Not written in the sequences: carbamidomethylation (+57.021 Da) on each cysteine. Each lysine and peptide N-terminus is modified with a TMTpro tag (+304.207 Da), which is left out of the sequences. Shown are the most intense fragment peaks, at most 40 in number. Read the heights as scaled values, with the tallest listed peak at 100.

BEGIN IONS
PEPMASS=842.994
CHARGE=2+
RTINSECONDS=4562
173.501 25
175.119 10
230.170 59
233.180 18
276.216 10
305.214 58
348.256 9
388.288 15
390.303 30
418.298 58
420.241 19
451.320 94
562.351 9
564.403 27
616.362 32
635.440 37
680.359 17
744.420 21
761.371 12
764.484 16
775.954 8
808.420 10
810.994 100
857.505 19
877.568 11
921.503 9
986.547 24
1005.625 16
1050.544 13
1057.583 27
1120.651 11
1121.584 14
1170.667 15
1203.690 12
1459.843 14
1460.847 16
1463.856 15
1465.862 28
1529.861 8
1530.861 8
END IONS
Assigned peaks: 451.320 [y1 +K], 564.403 [y2 +L], 635.440 [y3 +A], 764.484 [y4 +E], 877.568 [y5 +L], 1005.625 [y6 +Q], 1120.651 [y7 +D], 418.298 [b1 +L], 680.359 [b3 +M(+15.99)D], 808.420 [b4 +Q], 921.503 [b5 +L], 1050.544 [b6 +E], 1121.584 [b7 +A], 1203.690 [y8-CH4SO], 616.362 [b3-CH4SO], 744.420 [b4-CH4SO], 857.505 [b5-CH4SO], 986.547 [b6-CH4SO], 1057.583 [b7-CH4SO], 1170.667 [b8-CH4SO], 390.303 [a1], 810.994 [prec-CH4SO²⁺], 305.214 [intact tag]
Rank 1: LM(+15.99)DQLEALK (99%)
PTMs: oxidation on M2 | Intensity explained: 70% | Neutral mass: 1683.973 Da

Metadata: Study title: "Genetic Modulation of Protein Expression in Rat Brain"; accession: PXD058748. Source organism: Rattus norvegicus. The sample: material: whole brain. The peptides result from digestion with trypsin. MS/MS on Orbitrap Fusion, fragmentation by HCD.